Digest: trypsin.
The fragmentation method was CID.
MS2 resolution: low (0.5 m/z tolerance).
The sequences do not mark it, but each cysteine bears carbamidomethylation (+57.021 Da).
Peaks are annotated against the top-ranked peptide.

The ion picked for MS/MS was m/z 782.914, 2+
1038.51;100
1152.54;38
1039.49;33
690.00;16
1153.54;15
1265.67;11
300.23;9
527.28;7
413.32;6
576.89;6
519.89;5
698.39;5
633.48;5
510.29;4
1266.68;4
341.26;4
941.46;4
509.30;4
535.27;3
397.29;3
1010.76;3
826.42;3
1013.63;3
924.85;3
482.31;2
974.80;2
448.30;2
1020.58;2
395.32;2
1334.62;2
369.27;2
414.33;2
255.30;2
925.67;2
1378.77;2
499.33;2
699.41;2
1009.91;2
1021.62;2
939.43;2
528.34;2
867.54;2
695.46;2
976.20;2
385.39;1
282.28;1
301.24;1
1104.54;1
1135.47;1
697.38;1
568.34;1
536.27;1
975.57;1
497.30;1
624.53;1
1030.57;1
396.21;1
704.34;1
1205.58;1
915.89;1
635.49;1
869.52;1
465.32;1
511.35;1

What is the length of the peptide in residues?
Peptide length = 14 residues.

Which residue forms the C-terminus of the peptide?
Residue: lysine (K).

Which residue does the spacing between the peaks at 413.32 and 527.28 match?
The two peaks differ by 113.96; this matches asparagine (N), residue mass 114.04.

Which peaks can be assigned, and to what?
{"b3": 300.23, "b4-H2O": 395.32, "b4": 413.32, "b4 isotope": 414.33, "y4": 448.30, "b5-H2O": 509.30, "b5-NH3": 510.29, "b5-NH3 isotope": 511.35, "y9++": 519.89, "b5": 527.28, "b5 isotope": 528.34, "y5": 535.27, "y5 isotope": 536.27, "y10++": 576.89, "y11++": 633.48, "y12++": 690.00, "y6": 698.39, "y6 isotope": 699.41, "y7": 826.42, "y8": 941.46, "b9-NH3": 1013.63, "y9-H2O": 1020.58, "y9-H2O isotope": 1021.62, "b9": 1030.57, "y9": 1038.51, "y9 isotope": 1039.49, "y10": 1152.54, "y10 isotope": 1153.54, "y11": 1265.67, "y11 isotope": 1266.68}

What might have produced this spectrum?
SVILNPDQYSSLTK
Match probability: 99%
Competing matches: n/a